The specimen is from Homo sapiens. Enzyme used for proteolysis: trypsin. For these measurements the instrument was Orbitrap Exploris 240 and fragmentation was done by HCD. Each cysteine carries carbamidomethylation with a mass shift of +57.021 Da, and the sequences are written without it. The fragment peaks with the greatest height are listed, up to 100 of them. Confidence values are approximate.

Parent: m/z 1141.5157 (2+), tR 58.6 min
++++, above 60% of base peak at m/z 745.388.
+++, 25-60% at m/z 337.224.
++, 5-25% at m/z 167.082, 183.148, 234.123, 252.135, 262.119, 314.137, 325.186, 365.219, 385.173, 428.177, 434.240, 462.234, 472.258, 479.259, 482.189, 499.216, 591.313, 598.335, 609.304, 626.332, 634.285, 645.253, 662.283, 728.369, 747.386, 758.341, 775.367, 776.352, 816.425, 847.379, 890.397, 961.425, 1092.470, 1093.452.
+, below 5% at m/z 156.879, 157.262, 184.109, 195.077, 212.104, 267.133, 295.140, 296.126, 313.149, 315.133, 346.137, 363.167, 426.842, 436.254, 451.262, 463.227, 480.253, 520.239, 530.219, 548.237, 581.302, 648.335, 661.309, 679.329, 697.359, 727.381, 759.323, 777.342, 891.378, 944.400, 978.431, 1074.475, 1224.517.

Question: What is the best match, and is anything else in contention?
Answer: NPTDAYLDAMMNEAPGPINFT
Reliability: very strong, 99%

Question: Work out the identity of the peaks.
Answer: y7 = 745.39; internal PGPINF = 626.33; internal PGPI = 365.22; internal PGPIN = 479.26; internal NF-CO = 234.12; internal PIN = 325.19; y8 = 816.43; y7-NH3 = 728.37; y5 = 591.31; b9 = 961.43; b5 = 499.22; b6 = 662.28; internal NF = 262.12; b10 = 1092.47; b8 = 890.40; b5-NH3 = 482.19; b6-NH3 = 645.25; internal PTD = 314.14; internal PINF = 472.26; b7 = 775.37; b7-NH3 = 758.34; internal PGP = 252.14; a6 = 634.29; internal PTDA = 385.17; b4 = 428.18; internal PTDAY = 548.24; y6 = 648.34; b2-NH3 = 195.08; b2 = 212.10; y7-H2O = 727.38; y2 = 267.13; b9-NH3 = 944.40; y3-H2O = 363.17; b3-NH3 = 296.13; b3 = 313.15; b3-H2O = 295.14; a2 = 184.11

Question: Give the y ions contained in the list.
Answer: y2, y5, y6, y7 and y8.

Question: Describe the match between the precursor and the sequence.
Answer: The calculated value is m/z 1141.5088, and the resulting error is +6.0 ppm.

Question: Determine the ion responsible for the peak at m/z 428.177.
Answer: That peak, m/z 428.177, is b4: the first 4 residues (NPTD), charge 1+.